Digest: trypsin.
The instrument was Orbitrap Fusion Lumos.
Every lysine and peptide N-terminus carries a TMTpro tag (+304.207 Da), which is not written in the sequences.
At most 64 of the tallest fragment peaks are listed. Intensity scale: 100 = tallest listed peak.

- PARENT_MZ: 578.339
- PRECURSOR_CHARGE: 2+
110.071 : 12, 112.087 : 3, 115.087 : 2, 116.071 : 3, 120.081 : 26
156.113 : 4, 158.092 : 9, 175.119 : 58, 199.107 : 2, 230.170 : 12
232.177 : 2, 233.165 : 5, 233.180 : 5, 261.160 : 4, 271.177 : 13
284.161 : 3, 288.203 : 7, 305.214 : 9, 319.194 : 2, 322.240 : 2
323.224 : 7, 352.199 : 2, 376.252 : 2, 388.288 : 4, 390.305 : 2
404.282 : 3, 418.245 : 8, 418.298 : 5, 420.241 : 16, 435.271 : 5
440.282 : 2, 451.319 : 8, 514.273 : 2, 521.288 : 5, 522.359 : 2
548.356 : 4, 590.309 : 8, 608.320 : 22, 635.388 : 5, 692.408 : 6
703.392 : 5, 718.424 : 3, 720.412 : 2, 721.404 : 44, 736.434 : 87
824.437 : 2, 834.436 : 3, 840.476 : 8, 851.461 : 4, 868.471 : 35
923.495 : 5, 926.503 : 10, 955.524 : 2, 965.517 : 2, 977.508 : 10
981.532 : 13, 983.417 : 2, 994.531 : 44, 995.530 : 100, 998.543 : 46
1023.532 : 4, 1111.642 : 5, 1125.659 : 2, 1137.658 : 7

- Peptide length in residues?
  Length: 7 residues.

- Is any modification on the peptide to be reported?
  The answer is no.

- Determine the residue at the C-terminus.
  Arginine, i.e. R.

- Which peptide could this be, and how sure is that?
  DTSLFLR
Certainty: 0.99

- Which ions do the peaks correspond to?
  175.119,y1
288.203,y2
435.271,y3
548.356,y4
635.388,y5
736.434,y6
420.241,b1
521.288,b2
608.320,b3
721.404,b4
868.471,b5
158.092,y1-17
271.177,y2-17
418.245,y3-17
718.424,y6-18
590.309,b3-18
703.392,b4-18
840.476,a5
233.165,LF-28 internal
261.160,LF internal
112.087,immonium R-17
120.081,immonium F
305.214,intact tag

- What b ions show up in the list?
  b1, b2, b3, b4 and b5.

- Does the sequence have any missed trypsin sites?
  The peptide contains none.

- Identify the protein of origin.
  Hormone-sensitive lipase (Lipe, P54310), residues 510 to 516.